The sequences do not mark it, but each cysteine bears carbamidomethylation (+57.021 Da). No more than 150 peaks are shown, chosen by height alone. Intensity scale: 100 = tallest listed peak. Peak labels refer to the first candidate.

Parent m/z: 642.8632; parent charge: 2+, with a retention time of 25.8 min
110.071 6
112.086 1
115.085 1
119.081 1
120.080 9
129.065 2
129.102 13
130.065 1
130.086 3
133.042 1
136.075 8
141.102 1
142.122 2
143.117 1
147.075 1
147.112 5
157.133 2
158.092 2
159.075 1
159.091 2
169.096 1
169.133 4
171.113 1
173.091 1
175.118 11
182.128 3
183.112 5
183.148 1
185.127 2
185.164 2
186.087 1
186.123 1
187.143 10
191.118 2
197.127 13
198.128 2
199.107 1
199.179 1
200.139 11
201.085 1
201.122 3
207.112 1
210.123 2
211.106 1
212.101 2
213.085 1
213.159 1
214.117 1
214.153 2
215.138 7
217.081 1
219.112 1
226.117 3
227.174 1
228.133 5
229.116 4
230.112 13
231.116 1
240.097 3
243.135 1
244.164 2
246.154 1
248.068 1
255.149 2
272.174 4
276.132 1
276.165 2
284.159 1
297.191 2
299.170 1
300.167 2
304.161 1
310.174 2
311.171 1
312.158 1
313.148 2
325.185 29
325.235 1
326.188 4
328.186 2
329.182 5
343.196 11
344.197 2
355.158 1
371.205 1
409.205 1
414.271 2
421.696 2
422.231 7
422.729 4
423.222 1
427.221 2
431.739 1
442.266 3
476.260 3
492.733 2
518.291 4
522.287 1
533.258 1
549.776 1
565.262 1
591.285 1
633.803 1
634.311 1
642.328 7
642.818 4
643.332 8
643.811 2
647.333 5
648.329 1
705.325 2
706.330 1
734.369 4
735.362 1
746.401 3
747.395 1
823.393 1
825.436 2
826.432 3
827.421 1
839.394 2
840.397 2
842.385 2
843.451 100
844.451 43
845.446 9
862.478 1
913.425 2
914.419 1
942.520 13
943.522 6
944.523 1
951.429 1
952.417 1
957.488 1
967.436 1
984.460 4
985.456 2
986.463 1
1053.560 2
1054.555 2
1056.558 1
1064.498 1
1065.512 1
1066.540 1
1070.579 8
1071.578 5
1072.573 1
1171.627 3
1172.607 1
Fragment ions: imm R-NH3 (112.086); y1-NH3 (158.092); y1 (175.118); a2 (187.143); b2-H2O (197.127); b2-H2O 13C (198.128); int(QV-CO) (200.139); int(VE-CO) (201.122); int(VE-H2O) (211.106); int(TQ-H2O) (212.101); b2 (215.138); int(QV) (228.133); int(VE) (229.116); int(TQ) (230.112); int(TQ) 13C (231.116); int(IE) (243.135); y2 (304.161); int(TQV-H2O) (311.171); b3-H2O (325.185); b3-H2O 13C (326.188); int(TQV) (329.182); b3 (343.196); b3 13C (344.197); a4 (414.271); y7^2 (422.231); y7^2 13C (422.729); b4 (442.266); y4 (518.291); b5-NH3 (522.287); y5 (647.333); y6 (746.401); y7-H2O (825.436); y7-NH3 (826.432); y7 (843.451); y7 13C (844.451); y8 (942.520); y8 13C (943.522); y8 13C2 (944.523); y9-NH3 (1053.560); y9-NH3 13C (1054.555); y9 (1070.579); y9 13C (1071.578); y9 13C2 (1072.573); y10 (1171.627)
Sequences that fit: {"ITQVPVETIER": 0.99}
Calculated mass: 1283.7085 Da
Mass error: +2.6 ppm
Matched intensity: 61%
Bond coverage: 9 of 10
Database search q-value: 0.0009
Observed mass: 1283.712 Da
Residues whose order the peaks leave open: T8-I9

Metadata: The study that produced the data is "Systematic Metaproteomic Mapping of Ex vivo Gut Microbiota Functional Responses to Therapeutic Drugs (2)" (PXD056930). The sample: organism: human gut metagenome; material: feces (ex vivo cultured gut microbiota). Digestion of the proteins employed trypsin. MS/MS on Orbitrap Exploris 480, fragmentation by HCD.